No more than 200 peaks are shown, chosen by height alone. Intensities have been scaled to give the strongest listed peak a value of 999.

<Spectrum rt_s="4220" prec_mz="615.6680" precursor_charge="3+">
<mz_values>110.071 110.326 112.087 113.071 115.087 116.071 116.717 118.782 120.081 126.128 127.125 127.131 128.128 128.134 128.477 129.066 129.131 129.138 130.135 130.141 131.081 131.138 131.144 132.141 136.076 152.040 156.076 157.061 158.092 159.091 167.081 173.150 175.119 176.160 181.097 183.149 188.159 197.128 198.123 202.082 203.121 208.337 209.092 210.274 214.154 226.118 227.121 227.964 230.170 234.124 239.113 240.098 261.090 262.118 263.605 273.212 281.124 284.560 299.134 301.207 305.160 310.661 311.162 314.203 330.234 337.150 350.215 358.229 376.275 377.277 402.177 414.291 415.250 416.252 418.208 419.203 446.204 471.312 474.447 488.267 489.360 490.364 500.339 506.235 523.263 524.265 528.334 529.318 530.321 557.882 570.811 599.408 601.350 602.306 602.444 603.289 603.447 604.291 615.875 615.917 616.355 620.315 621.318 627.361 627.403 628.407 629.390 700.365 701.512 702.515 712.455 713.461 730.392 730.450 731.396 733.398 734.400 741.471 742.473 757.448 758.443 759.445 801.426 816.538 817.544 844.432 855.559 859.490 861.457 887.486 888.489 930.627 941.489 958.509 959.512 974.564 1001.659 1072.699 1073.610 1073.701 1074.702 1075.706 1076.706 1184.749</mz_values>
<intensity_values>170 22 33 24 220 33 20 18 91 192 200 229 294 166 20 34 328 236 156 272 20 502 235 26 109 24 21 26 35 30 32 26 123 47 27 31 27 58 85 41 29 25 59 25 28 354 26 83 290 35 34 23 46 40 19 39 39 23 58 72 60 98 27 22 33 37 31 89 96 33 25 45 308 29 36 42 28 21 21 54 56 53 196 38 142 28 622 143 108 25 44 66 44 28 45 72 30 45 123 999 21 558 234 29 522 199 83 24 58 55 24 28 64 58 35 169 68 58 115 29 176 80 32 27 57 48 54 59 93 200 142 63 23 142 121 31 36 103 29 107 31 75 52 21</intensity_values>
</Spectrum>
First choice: [TMT6plex]-QGIVMEPQLPSNFR
Conf.: confident
Modifications: a TMT 6/10/11-plex tag on the N-terminus; Molecular formula: C79[13C]4H134N21[15N]O23S; Monoisotopic mass: 1843.9817 Da; Error: +0.2 ppm; Share of listed intensity explained: 65%; Bond coverage: 11 of 13; Observed mass: 1843.982 Da; Order taken from the database: S11-F13
What each peak is:
528.334 b3
620.315 y5
627.403 b4
131.138 tag reporter
226.118 PQ internal
129.131 tag reporter
415.250 b2
128.128 tag reporter
230.170 cleaved tag
130.141 tag reporter
129.138 tag reporter
131.144 tag reporter
621.318 y5 isotope
127.131 tag reporter
887.486 b6
127.125 tag reporter
628.407 b4 isotope
500.339 a3
126.128 tag reporter
758.443 b5
733.398 y6
128.134 tag reporter
130.135 tag reporter
523.263 y4
888.489 b6 isotope
958.509 y8
175.119 y1
959.512 y8 isotope
310.661 y5^2
861.457 y7
120.081 immonium F
358.229 b1
198.123 PQ-CO internal
759.445 b5 isotope
603.289 y5-NH3
734.400 y6 isotope
599.408 a4
305.160 y2-NH3
859.490 a6
730.450 a5
299.134 PSN internal
844.432 y7-NH3
261.090 ME internal
604.291 y5-NH3 isotope
419.203 y3-NH3
202.082 SN internal
262.118 NF internal
281.124 PSN-H2O internal
506.235 y4-NH3
158.092 y1-NH3
234.124 NF-CO internal
112.087 immonium R-NH3
330.234 a1
416.252 b2 isotope
446.204 PSNF internal
602.306 y5-H2O
524.265 y4 isotope
311.162 y5^2 isotope
227.121 PQ internal isotope
132.141 tag reporter isotope
941.489 y8-NH3

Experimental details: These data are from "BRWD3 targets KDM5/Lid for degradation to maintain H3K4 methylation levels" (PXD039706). Organism of origin: Drosophila melanogaster. Conditions of this sample: material: embryos; time: 18-24 h after egg laying; extract: anti-HA immunoprecipitation; mixed conditions: BRWD3-HA IP and Oregon-R control IP, 3 replicates each. The peptides result from digestion with trypsin. Peptides were fragmented with HCD and the spectra were recorded on Orbitrap Fusion.